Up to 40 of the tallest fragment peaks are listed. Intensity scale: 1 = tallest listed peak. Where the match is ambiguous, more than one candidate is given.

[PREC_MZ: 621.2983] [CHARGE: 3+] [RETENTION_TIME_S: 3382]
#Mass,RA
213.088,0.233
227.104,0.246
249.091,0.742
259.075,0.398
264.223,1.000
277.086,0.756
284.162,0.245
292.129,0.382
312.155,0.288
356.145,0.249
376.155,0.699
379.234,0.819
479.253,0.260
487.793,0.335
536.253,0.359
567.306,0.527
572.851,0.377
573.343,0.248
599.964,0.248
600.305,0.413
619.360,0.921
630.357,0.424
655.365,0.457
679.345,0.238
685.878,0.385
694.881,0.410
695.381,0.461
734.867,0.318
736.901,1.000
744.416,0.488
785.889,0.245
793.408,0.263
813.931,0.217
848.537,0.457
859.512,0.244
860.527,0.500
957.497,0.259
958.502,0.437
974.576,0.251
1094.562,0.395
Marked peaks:
264.22  y2 +IK(+4)
619.36  y5 +PEE
848.54  y7 +PK(+4)
679.35  y12 2+
793.41  y14 2+ +VE
277.09  b2 +M(ox)E
376.16  b3 +V
974.58  y9-H3PO4
487.79  y9-H3PO4 2+
572.85  y11-H3PO4 2+
630.36  y12-H3PO4 2+
694.88  y13-H3PO4 2+
734.87  y13-H2O 2+
744.42  y14-H3PO4 2+
213.09  b2-CH4SO
259.08  b2-H2O
312.16  b3-CH4SO
249.09  a2
599.96  prec-CH4SO 3+
227.10  internal PE
356.15  internal PEE
695.38  y13-H3PO4 2+ M+1
Interpretation: M(ox)EVEDGLGS(ph)PK(+4)PEEIK(+4) [99%]
Modifications: oxidation on M1, phosphorylation on S9, a SILAC label on K11 and a SILAC label on K16
Molecular formula: C75H117[2H]8N18O32PS
Mass error: +3.4 ppm
Bond coverage: 6 of 15
From protein: Mediator of RNA polymerase II transcription subunit 13-like (MED13L, Q71F56)
Protein positions: 915-930

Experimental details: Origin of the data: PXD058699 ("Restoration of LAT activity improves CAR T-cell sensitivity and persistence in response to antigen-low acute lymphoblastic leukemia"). The sample was sourced from Homo sapiens. Experimental condition: strain: Jurkat (CD22BBz CAR clone) co-incubated with NALM6; material: cells; time: 15 min co-incubation; extract: phosphopeptides (TiO2 and Fe-NTA enrichment); fraction: high pH fraction 11. Proteins were cut into peptides with trypsin. How were the spectra acquired? On Q Exactive HF-X, using HCD.